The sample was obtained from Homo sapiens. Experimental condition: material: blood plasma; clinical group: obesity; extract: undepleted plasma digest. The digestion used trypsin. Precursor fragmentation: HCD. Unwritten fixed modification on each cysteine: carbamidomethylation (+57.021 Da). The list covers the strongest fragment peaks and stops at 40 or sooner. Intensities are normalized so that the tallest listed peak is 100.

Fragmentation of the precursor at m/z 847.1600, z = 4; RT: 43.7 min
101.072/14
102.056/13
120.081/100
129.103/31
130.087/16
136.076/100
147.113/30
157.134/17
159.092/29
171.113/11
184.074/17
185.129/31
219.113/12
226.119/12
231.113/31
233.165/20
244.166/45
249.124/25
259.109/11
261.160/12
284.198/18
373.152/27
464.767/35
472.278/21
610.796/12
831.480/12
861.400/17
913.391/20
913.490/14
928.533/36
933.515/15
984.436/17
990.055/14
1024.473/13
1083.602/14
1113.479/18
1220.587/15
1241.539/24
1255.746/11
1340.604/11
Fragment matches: 101.072 [Q immonium] | 102.056 [E immonium] | 120.081 [F immonium] | 129.103 [y1-H2O] | 130.087 [y1-NH3] | 136.076 [Y immonium] | 147.113 [y1] | 157.134 [int. IA-CO] | 185.129 [int. IA] | 219.113 [int. AF] | 231.113 [int. TF-H2O] | 233.165 [a2] | 249.124 [int. TF] | 261.160 [b2] | 861.400 [b7] | 913.391 [y7] | 984.436 [y8] | 1113.479 [y9] | 1220.587 [b10-H2O] | 1241.539 [y10] | 1340.604 [y11]
Assignment: FIEDNIEYITIIAFAQYVQEATFEEMEK selected as M+1 [possible] or FIEDNIEYITIIAFAQ[+0.9840]YVQEATFEEMEK [possible]
Deamidation and a 13C precursor both add about 1 Da.
Organism: Homo sapiens
Precursor neutral mass: 3384.611 Da (M+1 peak)